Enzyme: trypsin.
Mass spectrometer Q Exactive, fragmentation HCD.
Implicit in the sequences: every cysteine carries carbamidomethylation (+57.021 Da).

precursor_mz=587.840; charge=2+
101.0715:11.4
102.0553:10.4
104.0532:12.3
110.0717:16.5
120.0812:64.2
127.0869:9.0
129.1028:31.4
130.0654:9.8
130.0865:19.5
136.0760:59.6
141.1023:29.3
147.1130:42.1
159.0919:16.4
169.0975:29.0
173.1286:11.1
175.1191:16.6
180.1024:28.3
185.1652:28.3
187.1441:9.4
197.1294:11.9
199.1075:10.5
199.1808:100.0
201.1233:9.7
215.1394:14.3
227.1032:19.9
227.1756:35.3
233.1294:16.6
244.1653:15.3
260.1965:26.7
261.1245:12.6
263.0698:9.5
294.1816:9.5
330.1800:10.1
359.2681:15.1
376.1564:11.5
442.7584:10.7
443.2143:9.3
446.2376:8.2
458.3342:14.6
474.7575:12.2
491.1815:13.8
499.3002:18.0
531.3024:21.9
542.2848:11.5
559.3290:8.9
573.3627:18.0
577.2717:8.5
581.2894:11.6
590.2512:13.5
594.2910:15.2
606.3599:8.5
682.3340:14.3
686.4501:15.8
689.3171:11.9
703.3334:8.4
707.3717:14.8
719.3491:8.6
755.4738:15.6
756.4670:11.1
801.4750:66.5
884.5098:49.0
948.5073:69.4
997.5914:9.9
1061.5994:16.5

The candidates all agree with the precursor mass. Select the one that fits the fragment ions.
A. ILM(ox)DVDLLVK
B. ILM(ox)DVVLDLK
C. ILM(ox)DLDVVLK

The answer is C. Number of matched b and y ions: 10 for A, 9 for B and 12 for C.

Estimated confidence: 99%
Assignments:
immonium M	104.0532
y1-H2O+	129.1028
y1-NH3+	130.0865
y1+	147.1130
a2+	199.1808
b2+	227.1756
y2+	260.1965
y3+	359.2681
internal-LM(ox)D	376.1564
y8-CH4SO++	442.7584
internal-DLDV	443.2143
y4+	458.3342
y8++	474.7575
internal-M(ox)DLD	491.1815
y9-CH4SO++	499.3002
y9++	531.3024
y5+	573.3627
y6+	686.4501
y7+	801.4750
y8-CH4SO+	884.5098
y8+	948.5073
y9-CH4SO+	997.5914
y9+	1061.5994